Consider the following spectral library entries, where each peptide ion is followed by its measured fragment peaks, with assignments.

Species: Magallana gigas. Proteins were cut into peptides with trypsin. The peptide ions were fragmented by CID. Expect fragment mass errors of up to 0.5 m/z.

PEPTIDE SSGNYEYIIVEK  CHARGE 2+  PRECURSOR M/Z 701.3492
m/z:258.14 relInt:5 id:y2-H2O,
m/z:276.20 relInt:11 id:y2,
m/z:346.24 relInt:6 id:b4,
m/z:372.29 relInt:4,
m/z:375.34 relInt:26 id:y3,
m/z:423.30 relInt:4,
m/z:464.28 relInt:4,
m/z:474.36 relInt:6,
m/z:488.44 relInt:31 id:y4,
m/z:491.23 relInt:5 id:b5-H2O,
m/z:492.19 relInt:11 id:b5-NH3,
m/z:509.29 relInt:13 id:b5,
m/z:570.23 relInt:11,
m/z:585.43 relInt:4,
m/z:601.45 relInt:14 id:y5,
m/z:602.37 relInt:5 id:y5 M+1,
m/z:603.33 relInt:4,
m/z:605.26 relInt:5,
m/z:614.36 relInt:8 id:y10++,
m/z:620.21 relInt:6 id:b6-H2O,
m/z:621.28 relInt:10 id:b6-NH3,
m/z:627.60 relInt:4,
m/z:633.58 relInt:5,
m/z:635.90 relInt:4,
m/z:638.24 relInt:9 id:b6,
m/z:649.09 relInt:4,
m/z:657.88 relInt:7 id:y11++,
m/z:668.60 relInt:8,
m/z:669.75 relInt:4,
m/z:672.84 relInt:4,
m/z:674.75 relInt:5,
m/z:677.58 relInt:4,
m/z:682.55 relInt:19,
m/z:683.56 relInt:41,
m/z:684.58 relInt:5,
m/z:685.70 relInt:5,
m/z:688.62 relInt:9,
m/z:691.57 relInt:100,
m/z:692.57 relInt:40,
m/z:748.48 relInt:4,
m/z:764.48 relInt:34 id:y6,
m/z:783.46 relInt:4 id:b7-H2O,
m/z:784.30 relInt:7 id:b7-NH3,
m/z:801.26 relInt:4 id:b7,
m/z:846.73 relInt:4,
m/z:855.41 relInt:4,
m/z:864.55 relInt:11,
m/z:878.33 relInt:4,
m/z:879.20 relInt:5,
m/z:893.50 relInt:57 id:y7,
m/z:896.34 relInt:9 id:b8-H2O,
m/z:897.32 relInt:18 id:b8-NH3,
m/z:914.35 relInt:13 id:b8,
m/z:991.41 relInt:4,
m/z:1009.73 relInt:10,
m/z:1010.47 relInt:14 id:b9-NH3,
m/z:1027.41 relInt:17 id:b9,
m/z:1056.51 relInt:33 id:y8,
m/z:1108.52 relInt:7 id:b10-H2O,
m/z:1109.47 relInt:9 id:b10-NH3,
m/z:1126.59 relInt:12 id:b10,
m/z:1170.57 relInt:4 id:y9,
m/z:1227.64 relInt:18 id:y10,
m/z:1255.52 relInt:9 id:b11
Reliability: 99%

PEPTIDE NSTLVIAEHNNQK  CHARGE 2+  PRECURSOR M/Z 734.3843
m/z:266.45 relInt:7,
m/z:285.20 relInt:16 id:b3-H2O,
m/z:353.49 relInt:5,
m/z:389.28 relInt:5 id:y3,
m/z:398.24 relInt:11 id:b4-H2O,
m/z:477.42 relInt:11 id:y8++,
m/z:480.11 relInt:8,
m/z:486.37 relInt:5 id:y4-NH3,
m/z:497.72 relInt:8,
m/z:503.32 relInt:12 id:y4,
m/z:515.32 relInt:12 id:b5,
m/z:518.23 relInt:5,
m/z:571.19 relInt:5,
m/z:583.60 relInt:14 id:y10++,
m/z:588.91 relInt:8,
m/z:592.30 relInt:5,
m/z:600.02 relInt:5,
m/z:607.95 relInt:5,
m/z:610.62 relInt:7,
m/z:623.18 relInt:10,
m/z:625.35 relInt:8,
m/z:628.31 relInt:8 id:b6,
m/z:629.10 relInt:5,
m/z:633.80 relInt:15 id:y11++,
m/z:640.42 relInt:17 id:y5,
m/z:641.47 relInt:9 id:y5 M+1,
m/z:653.97 relInt:5,
m/z:666.93 relInt:5,
m/z:670.40 relInt:11,
m/z:679.04 relInt:8,
m/z:682.04 relInt:17,
m/z:682.80 relInt:9,
m/z:699.25 relInt:19,
m/z:700.25 relInt:17,
m/z:708.61 relInt:15,
m/z:716.43 relInt:39,
m/z:717.29 relInt:43,
m/z:718.32 relInt:16,
m/z:719.31 relInt:6,
m/z:725.48 relInt:33 id:precursor-H2O++,
m/z:726.15 relInt:100,
m/z:727.15 relInt:14,
m/z:769.45 relInt:43 id:y6,
m/z:770.45 relInt:14 id:y6 M+1,
m/z:822.51 relInt:6 id:y7-H2O,
m/z:823.56 relInt:11,
m/z:828.68 relInt:9,
m/z:840.44 relInt:61 id:y7,
m/z:841.43 relInt:37 id:y7 M+1,
m/z:842.41 relInt:13,
m/z:931.24 relInt:5,
m/z:935.39 relInt:6,
m/z:936.55 relInt:6,
m/z:937.77 relInt:8,
m/z:953.47 relInt:61 id:y8,
m/z:954.62 relInt:50,
m/z:965.60 relInt:9 id:b9,
m/z:1036.67 relInt:5,
m/z:1052.60 relInt:39 id:y9,
m/z:1053.58 relInt:24 id:y9 M+1,
m/z:1054.72 relInt:11,
m/z:1079.40 relInt:8,
m/z:1165.67 relInt:15 id:y10,
m/z:1322.62 relInt:6
Reliability: 99%